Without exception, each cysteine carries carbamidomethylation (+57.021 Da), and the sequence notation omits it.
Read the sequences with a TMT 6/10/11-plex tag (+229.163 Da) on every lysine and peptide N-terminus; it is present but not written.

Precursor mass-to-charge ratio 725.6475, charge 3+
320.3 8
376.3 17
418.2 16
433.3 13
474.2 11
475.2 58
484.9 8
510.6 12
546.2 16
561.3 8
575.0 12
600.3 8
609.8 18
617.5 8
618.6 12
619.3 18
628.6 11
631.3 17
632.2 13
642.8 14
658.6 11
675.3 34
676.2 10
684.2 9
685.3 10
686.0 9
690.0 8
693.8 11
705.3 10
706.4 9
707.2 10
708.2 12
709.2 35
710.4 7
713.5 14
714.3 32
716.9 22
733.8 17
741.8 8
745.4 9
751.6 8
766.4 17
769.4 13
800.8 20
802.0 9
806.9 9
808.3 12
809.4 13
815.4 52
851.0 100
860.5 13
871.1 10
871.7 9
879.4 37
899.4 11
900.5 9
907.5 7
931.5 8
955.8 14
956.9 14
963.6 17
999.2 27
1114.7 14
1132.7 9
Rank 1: GTN(+0.98)ECDIESMVYAGPAAC - fair
Explained peaks:
y4: 418.2
y5: 475.2
y6: 546.2
b10-H2O^2: 675.3
b10^2: 684.2
y7: 709.2
b11^2: 733.8
y8: 808.3
b12^2: 815.4
b13^2: 851.0
b14^2: 879.4
b6: 907.5
b16^2: 963.6
b17^2: 999.2

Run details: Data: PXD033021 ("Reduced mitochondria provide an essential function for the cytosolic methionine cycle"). Taxonomy: Paratrimastix pyriformis. Recorded for this sample: material: cells; tmt channels: differential centrifugation subcellular fractions (LOPIT). Peptides were generated by digestion with trypsin. Fragmentation: CID; instrument: Orbitrap Fusion. Expect fragment mass errors of up to 0.5 m/z.